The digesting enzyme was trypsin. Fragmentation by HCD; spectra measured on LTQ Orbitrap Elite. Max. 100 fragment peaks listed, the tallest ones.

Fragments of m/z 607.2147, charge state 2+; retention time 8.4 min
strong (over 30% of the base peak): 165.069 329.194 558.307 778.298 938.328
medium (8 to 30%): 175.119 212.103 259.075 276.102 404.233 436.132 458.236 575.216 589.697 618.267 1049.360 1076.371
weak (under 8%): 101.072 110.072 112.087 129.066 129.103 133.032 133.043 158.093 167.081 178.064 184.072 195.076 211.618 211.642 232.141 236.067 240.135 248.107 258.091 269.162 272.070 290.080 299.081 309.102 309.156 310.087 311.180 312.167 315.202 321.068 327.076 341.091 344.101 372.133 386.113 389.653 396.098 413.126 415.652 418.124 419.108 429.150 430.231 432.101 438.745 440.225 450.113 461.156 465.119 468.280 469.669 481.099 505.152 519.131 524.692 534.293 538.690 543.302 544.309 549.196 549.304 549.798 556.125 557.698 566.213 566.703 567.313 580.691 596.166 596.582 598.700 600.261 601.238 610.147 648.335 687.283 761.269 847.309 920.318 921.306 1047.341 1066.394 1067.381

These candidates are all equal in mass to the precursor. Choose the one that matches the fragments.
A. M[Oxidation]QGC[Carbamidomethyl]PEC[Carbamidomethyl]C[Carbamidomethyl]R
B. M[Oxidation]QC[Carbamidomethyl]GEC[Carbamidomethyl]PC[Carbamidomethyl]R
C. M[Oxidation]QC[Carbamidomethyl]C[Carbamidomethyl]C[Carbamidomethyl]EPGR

It's C: M[Oxidation]QC[Carbamidomethyl]C[Carbamidomethyl]C[Carbamidomethyl]EPGR.

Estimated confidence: 0.99
Annotated peaks:
175.12 y1 +R
232.14 y2 +G
329.19 y3 +P
458.24 y4 +E
618.27 y5 +C[Carbamidomethyl]
778.30 y6 +C[Carbamidomethyl]
389.65 y6^2
938.33 y7 +C[Carbamidomethyl]
469.67 y7^2
1066.39 y8 +Q
276.10 b2 +M[Oxidation]Q
436.13 b3 +C[Carbamidomethyl]
596.17 b4 +C[Carbamidomethyl]
158.09 y1-17
311.18 y3-18
312.17 y3-17
440.23 y4-18
600.26 y5-18
601.24 y5-17
761.27 y6-17
920.32 y7-18
921.31 y7-17
461.16 y7-17^2
1049.36 y8-17
524.69 y8-18^2
212.10 b2-64
258.09 b2-18
259.08 b2-17
372.13 b3-64
418.12 b3-18
419.11 b3-17
248.11 a2
575.22 precursor-64^2
598.70 precursor-17^2
272.07 int(C[Carbamidomethyl]E-18)
290.08 int(C[Carbamidomethyl]E)
321.07 int(C[Carbamidomethyl]C[Carbamidomethyl])
432.10 int(C[Carbamidomethyl]C[Carbamidomethyl]E-18)
450.11 int(C[Carbamidomethyl]C[Carbamidomethyl]E)
481.10 int(C[Carbamidomethyl]C[Carbamidomethyl]C[Carbamidomethyl])
610.15 int(C[Carbamidomethyl]C[Carbamidomethyl]C[Carbamidomethyl]E)
101.07 imm Q
112.09 imm R-17
133.04 imm C(cam)